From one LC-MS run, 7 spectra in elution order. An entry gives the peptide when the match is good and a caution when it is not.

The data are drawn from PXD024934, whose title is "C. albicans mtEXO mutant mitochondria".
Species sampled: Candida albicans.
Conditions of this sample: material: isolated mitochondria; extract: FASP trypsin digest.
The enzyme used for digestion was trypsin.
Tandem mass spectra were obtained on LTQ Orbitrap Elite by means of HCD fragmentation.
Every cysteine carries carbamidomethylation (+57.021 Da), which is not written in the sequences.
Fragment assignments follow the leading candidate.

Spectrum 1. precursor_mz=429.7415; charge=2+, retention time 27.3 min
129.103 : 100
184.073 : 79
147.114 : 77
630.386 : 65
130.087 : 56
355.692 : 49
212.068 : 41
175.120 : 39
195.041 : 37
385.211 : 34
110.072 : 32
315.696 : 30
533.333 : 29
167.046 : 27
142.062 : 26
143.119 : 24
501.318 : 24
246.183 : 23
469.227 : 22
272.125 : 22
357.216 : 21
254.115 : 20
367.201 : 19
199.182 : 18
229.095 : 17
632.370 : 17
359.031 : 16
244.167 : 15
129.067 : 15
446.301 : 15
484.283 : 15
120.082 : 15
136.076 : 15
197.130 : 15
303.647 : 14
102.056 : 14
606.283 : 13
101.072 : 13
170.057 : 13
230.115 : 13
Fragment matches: {"y1 +K": 147.114, "y2 +V": 246.183, "y4 +SL": 446.301, "y5 +S": 533.333, "y6 +P": 630.386, "y6++": 315.696, "b2 +NN": 229.095, "y1-H2O": 129.103, "y1-NH3": 130.087, "b2-NH3": 212.068, "internal-PSS-H2O": 254.115, "internal-PSS": 272.125, "internal-PSSL": 385.211, "internal-PSSLV": 484.283}
First choice: NNPSSLVK
ID confidence: 99%
Modified residues: none
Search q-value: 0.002
Source protein: Probable NADPH dehydrogenase (CAALFM_C601420CA, Q5A4J9)

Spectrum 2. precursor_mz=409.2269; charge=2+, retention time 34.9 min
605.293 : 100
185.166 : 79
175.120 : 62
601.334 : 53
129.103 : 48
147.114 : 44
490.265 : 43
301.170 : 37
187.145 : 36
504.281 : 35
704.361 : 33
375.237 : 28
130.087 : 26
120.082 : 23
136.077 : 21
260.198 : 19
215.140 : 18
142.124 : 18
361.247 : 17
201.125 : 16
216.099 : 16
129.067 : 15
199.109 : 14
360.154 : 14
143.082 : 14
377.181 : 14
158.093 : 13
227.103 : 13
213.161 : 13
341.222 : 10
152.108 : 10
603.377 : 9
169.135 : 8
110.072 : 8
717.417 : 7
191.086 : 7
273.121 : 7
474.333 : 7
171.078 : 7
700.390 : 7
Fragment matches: {"y1 +R": 175.120, "y3 +SD": 377.181, "y4 +I": 490.265, "y5 +D": 605.293, "y6 +V": 704.361, "b2 +IV": 213.161, "y1-NH3": 158.093, "y2-NH3": 273.121, "y3-NH3": 360.154, "a2": 185.166}
First choice: IVDISDR
ID confidence: 99%
Modified residues: none
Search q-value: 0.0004
Source protein: Acetolactate synthase regulatory subunit (ILV6, A0A1D8PLB7)
Probably co-isolated: TNELTLK, 2+, precursor 409.74. Ions: y1 147.114, b2 216.099, y2 260.198, y3 361.247, y4 474.333, y5 603.377, y6 717.417

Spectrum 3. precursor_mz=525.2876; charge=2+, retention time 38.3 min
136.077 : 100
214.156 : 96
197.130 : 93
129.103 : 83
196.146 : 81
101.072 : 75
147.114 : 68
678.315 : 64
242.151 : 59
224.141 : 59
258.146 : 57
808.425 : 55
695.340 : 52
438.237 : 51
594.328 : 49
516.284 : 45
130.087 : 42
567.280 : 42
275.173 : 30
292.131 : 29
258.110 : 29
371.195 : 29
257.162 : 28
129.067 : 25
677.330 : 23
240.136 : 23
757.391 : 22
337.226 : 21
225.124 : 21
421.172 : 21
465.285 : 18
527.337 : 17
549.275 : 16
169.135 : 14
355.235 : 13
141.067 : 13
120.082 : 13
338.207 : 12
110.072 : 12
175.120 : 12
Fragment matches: {"y1 +K": 147.114, "y2 +Q": 275.173, "y3 +Y": 438.237, "y4 +E": 567.280, "y5 +Q": 695.340, "y6 +I": 808.425, "b2 +QL": 242.151, "b3 +I": 355.235, "y1-H2O": 129.103, "y1-NH3": 130.087, "y2-H2O": 257.162, "y2-NH3": 258.146, "y4-H2O": 549.275, "y5-H2O": 677.330, "y5-NH3": 678.315, "b2-H2O": 224.141, "b2-NH3": 225.124, "b3-H2O": 337.226, "b3-NH3": 338.207, "b4-H2O": 465.285, "b5-H2O": 594.328, "b6-H2O": 757.391, "a1": 101.072, "a2": 214.156, "precursor-H2O++": 516.284, "internal-QE": 258.110, "internal-YQ": 292.131, "internal-IQE": 371.195, "internal-QEY": 421.172, "Imm-Y": 136.077}
First choice: QLIQEYQK
ID confidence: 99%
Modified residues: none
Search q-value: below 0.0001
Source protein: Elongation factor G, mitochondrial (MEF1, Q5AL45)

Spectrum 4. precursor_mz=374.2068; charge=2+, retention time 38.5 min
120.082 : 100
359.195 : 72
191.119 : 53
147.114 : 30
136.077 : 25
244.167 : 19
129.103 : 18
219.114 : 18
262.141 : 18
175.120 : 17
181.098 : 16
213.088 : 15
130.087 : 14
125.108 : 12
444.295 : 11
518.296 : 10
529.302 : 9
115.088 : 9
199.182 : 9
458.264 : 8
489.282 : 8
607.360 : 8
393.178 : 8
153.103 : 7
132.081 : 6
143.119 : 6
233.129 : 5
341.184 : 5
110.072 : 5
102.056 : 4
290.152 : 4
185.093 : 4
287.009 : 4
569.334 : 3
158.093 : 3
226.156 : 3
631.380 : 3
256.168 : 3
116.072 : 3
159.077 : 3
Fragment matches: {"y1 +K": 147.114, "y2 +D": 262.141, "y3 +P": 359.195, "y4 +V": 458.264, "y5 +A": 529.302, "b2 +AF": 219.114, "b3 +A": 290.152, "y1-H2O": 129.103, "y1-NH3": 130.087, "y3-H2O": 341.184, "a2": 191.119, "internal-PD-CO": 185.093, "internal-PD": 213.088, "Imm-F": 120.082}
First choice: AFAVPDK
ID confidence: 99%
Modified residues: none
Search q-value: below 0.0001
Source protein: Pyruvate decarboxylase (PDC11, P83779)

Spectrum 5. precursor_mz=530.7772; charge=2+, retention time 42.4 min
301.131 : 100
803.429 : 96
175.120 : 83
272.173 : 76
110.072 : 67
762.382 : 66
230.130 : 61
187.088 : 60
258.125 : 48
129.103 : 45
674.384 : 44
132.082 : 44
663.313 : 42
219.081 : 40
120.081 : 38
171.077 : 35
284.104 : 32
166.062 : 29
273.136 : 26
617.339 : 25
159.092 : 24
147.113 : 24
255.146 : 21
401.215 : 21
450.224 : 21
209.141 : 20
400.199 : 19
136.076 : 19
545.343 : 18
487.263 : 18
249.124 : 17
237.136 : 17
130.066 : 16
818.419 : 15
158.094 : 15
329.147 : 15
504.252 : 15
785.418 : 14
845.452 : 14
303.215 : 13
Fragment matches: {"y1 +R": 175.120, "y2 +K": 303.215, "y4 +EL": 545.343, "y5 +E": 674.384, "y6 +E": 803.429, "b2 +AW": 258.125, "y1-NH3": 158.094, "y6-H2O": 785.418, "a2": 230.130, "Imm-W": 159.092}
First choice: AWEEELKR
ID confidence: 99%
Modified residues: none
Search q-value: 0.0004
Source protein: Multiple drug resistance-associated protein-like transporter 1 (MLT1, Q5A762)
Probably co-isolated: YHVFDEPR, 2+, precursor 531.76. Ions: y2 272.173, b2 301.131, b3 400.199, y3 401.215, y5 663.313, y6 762.382

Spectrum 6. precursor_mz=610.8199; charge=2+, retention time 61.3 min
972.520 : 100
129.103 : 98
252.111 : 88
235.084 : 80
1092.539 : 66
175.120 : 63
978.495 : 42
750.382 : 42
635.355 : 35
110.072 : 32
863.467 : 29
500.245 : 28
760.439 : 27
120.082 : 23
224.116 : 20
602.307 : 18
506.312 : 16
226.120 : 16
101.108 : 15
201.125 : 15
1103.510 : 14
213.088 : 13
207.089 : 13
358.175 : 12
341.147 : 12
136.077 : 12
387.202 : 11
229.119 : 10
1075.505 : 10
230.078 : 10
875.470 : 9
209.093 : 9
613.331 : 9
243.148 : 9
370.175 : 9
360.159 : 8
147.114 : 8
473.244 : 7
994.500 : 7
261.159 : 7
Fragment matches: {"y1 +R": 175.120, "y4 +AFL": 506.312, "y5 +E": 635.355, "y6 +D": 750.382, "y7 +I": 863.467, "y8 +D": 978.495, "y9 +N": 1092.539, "b2 +KN": 243.148, "b3 +D": 358.175, "y9-NH3": 1075.505, "b2-NH3": 226.120, "b3-NH3": 341.147, "a1": 101.108, "precursor-NH3++": 602.307, "Imm-F": 120.082}
First choice: KNDIDEAFLR
ID confidence: 99%
Modified residues: none
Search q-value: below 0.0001
Source protein: AAA+ ATPase domain-containing protein (CAALFM_CR03640CA, Q5A026)

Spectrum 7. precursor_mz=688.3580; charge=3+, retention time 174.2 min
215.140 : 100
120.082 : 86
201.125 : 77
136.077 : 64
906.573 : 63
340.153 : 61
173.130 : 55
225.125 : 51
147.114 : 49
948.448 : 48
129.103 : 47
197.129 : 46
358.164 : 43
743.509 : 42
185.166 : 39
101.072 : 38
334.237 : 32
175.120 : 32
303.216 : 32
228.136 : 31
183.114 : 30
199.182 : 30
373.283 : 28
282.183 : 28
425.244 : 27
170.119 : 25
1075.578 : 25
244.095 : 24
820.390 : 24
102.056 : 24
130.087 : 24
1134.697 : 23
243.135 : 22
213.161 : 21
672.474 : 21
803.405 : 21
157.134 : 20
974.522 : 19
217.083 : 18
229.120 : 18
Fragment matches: {"y1 +K": 147.114, "y8": 820.390, "y10 +GA": 948.448, "b2 +VT": 201.125, "y1-H2O": 129.103, "y1-NH3": 130.087, "b2-H2O": 183.114, "b3-H2O": 282.183, "a2": 173.130, "Imm-Q": 101.072, "Imm-E": 102.056, "Imm-F": 120.082}
First choice: VTVIEFQNAIGAGMDAEVAK
ID confidence: 60%
Could also be: another sequence or form 40%